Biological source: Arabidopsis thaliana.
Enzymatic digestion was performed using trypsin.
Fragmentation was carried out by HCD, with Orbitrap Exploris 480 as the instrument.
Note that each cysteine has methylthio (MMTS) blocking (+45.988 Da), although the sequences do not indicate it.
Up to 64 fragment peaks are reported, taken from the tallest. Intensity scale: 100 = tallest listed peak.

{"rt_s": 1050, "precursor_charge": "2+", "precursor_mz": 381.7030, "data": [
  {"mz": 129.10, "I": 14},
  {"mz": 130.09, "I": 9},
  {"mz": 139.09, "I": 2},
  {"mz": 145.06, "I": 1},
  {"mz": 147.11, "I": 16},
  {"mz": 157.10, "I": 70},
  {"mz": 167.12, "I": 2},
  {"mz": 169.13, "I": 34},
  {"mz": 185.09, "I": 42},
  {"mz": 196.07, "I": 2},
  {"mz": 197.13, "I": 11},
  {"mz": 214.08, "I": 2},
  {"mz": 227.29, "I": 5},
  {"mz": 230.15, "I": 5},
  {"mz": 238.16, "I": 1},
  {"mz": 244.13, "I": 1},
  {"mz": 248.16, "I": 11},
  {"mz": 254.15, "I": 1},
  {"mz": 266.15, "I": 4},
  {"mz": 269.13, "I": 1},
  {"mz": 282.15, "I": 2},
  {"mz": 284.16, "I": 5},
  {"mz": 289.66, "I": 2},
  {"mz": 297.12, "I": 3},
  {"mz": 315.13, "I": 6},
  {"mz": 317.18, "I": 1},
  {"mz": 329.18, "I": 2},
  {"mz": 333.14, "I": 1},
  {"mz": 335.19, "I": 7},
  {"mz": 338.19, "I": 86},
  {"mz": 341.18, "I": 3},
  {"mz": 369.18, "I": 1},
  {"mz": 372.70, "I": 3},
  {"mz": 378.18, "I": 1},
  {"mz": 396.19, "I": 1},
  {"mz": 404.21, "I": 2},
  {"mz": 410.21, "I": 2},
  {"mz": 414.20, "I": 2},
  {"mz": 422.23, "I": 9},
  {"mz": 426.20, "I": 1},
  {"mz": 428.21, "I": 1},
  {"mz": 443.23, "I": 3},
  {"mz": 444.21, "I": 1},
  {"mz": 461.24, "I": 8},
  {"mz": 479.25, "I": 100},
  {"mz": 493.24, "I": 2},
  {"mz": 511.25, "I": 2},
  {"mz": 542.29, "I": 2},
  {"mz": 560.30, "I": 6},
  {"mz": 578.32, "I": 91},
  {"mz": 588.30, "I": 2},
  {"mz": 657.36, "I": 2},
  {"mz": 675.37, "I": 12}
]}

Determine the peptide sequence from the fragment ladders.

For the precursor at m/z 381.7030 in charge state 2+, the neutral mass is 761.391 Da.

The y-ion series, read from the C-terminus, with a start of 19.018 (water plus a proton):
y1 147.11: +128.09 = K
y2 248.16: +101.05 = T
y3 335.19: +87.03 = S
y4 422.23: +87.04 = S
y5 479.25: +57.02 = G
y6 578.32: +99.07 = V
y7 675.37: +97.05 = P
Beyond the last y ion, up to the whole peptide (MH+): 87.03 = S

In the b series, reading runs from the N-terminus and begins at a proton (1.007):
b2 185.09: +184.08 = a mass that would fit P + S
b3 284.16: +99.07 = V
b4 341.18: +57.02 = G
b5 428.21: +87.03 = S
Taking water and the last b ion from MH+ leaves 316.18 = residues not identified by this step

The matching peptide is SPVGSSTK; 761.392 Da is its calculated mass.

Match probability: 0.99
What each peak is: y1-H2O at 129.10, y1-NH3 at 130.09, internal GS at 145.06, y1 at 147.11, a2 at 157.10, internal PV-CO at 169.13, b2 at 185.09, internal PV at 197.13, y2-H2O at 230.15, internal VGS at 244.13, y2 at 248.16, internal PVG at 254.15, b3-H2O at 266.15, b3 at 284.16, y6++ at 289.66, y3-H2O at 317.18, y7-H2O++ at 329.18, internal GSST at 333.14, y3 at 335.19, y7++ at 338.19, b4 at 341.18, precursor-H2O++ at 372.70, y4-H2O at 404.21, b5-H2O at 410.21, y4 at 422.23, b5 at 428.21, y5-H2O at 461.24, y5 at 479.25, y6-H2O at 560.30, y6 at 578.32, y7-H2O at 657.36, y7 at 675.37